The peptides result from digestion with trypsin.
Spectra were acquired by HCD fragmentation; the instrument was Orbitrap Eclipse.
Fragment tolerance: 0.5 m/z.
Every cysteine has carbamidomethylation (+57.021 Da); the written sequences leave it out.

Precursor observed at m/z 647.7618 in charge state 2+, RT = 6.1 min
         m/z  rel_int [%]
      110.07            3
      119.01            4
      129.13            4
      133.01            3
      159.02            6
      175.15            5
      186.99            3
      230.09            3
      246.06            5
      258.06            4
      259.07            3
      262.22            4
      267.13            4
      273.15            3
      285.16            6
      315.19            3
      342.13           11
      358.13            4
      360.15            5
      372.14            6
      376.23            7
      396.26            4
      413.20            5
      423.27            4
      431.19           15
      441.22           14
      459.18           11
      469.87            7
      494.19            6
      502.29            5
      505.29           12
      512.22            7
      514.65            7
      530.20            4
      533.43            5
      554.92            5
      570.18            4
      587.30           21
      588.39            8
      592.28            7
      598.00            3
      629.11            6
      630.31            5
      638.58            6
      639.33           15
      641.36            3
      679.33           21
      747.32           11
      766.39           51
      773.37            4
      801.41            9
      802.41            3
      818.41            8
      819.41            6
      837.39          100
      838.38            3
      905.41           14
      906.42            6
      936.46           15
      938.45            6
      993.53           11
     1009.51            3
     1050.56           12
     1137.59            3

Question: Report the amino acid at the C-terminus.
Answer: Lysine [K].

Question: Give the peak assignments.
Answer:
262.22  y2
376.23  y3
587.30  y5
747.32  y6
818.41  y7
905.41  y8
533.43  y9++
230.09  b3
358.13  y3-H2O
570.18  y5-NH3
801.41  y7-NH3
372.14  b4-H2O
459.18  b5-H2O
530.20  b6-H2O
588.39  y5 isotope
802.41  y7-NH3 isotope
906.42  y8 isotope

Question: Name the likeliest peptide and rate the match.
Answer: GATCSACPNNDK
Confidence in the match: secure
Other contenders: none found